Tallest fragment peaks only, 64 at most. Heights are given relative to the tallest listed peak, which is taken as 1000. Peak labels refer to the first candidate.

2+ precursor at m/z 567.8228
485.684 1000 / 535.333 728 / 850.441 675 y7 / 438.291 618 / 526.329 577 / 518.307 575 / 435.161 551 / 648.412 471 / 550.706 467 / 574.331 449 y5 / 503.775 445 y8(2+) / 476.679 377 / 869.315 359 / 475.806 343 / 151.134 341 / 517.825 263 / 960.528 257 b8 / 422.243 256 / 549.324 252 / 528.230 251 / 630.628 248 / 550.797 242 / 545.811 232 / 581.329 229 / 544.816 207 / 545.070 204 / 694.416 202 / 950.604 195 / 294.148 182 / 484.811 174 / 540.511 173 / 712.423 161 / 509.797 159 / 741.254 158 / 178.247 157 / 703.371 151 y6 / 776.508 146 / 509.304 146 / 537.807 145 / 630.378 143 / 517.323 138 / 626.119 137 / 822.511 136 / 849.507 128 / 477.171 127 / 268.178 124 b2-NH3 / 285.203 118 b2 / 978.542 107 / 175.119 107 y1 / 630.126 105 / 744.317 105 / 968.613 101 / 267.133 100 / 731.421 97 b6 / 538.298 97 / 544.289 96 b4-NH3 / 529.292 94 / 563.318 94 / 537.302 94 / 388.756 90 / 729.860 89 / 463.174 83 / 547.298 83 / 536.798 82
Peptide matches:
- KRFEGLTQR (prob. 80%)
- KRFEGLTARG (prob. 15%)
Another sequence also explains some of the peaks.
Observed mass: 1133.631 Da
Probable co-eluting peptide: EEVKLIKKM(+15.99) [z=2] - 294.148 [y2] | 422.243 [y3] | 648.412 [y5] | 712.423 [b6] | 776.508 [y6] | 968.613 [b8]

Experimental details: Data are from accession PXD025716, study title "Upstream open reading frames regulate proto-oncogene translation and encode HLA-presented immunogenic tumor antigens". The sample originates from Homo sapiens. Sample details: material: CD34-enriched hematopoietic progenitor cells from mobilized blood; clinical group: benign (no hematological malignancy); extract: HLA class I peptides (W6/32 immunoaffinity); method: nano-LC-MS/MS, Orbitrap Fusion Lumos, CID, positive. Digestion protocol: none (no protease). Frag. method: CID.